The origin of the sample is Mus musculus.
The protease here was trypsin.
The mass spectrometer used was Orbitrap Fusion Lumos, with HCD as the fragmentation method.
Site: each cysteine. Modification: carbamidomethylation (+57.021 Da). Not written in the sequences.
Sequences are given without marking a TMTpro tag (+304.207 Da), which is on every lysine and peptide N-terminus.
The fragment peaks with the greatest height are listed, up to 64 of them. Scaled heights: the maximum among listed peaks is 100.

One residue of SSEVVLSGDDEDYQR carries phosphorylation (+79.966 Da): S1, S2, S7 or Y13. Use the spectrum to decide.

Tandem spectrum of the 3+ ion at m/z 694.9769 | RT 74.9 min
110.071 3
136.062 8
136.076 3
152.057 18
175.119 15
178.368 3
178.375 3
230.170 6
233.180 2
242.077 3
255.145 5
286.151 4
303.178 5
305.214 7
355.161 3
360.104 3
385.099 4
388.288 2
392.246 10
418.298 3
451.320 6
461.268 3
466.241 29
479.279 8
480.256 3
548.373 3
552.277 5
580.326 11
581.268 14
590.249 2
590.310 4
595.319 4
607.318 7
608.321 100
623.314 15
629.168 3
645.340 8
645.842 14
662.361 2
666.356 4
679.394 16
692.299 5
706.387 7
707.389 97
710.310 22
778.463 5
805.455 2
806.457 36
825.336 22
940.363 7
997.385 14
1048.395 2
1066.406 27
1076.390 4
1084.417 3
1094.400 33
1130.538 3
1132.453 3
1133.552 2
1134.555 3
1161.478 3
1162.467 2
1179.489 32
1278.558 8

The site is S7, and the peptide is written SSEVVLS[+79.9663]GDDEDYQR. b3 at 608.321, b4 at 707.389 and b5 at 806.457 can be explained by S7 but not by S2. When tested against b3 at 608.321, b4 at 707.389 and b5 at 806.457, the placement at S7 holds and the placement at S1 does not. Fits S7, not Y13: y3 at 466.241, y5 at 710.310 and y6 at 825.336.

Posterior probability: 0.99
Fragment ions: {"y1": 175.12, "y2": 303.18, "y3": 466.24, "y4": 581.27, "y5": 710.31, "y6": 825.34, "y7": 940.36, "y8": 997.39, "b1": 392.25, "b2": 479.28, "b3": 608.32, "b4": 707.39, "b5": 806.46, "y2-NH3": 286.15, "y5-H2O": 692.30, "y9-H3PO4": 1066.41, "y10-H3PO4": 1179.49, "y10-H3PO4^2": 590.25, "y11-H3PO4": 1278.56, "b2-H2O": 461.27, "b3-H2O": 590.31, "a3": 580.33, "a4": 679.39, "a5": 778.46, "DDE internal": 360.10, "Y immonium": 136.08, "cleaved tag": 305.21}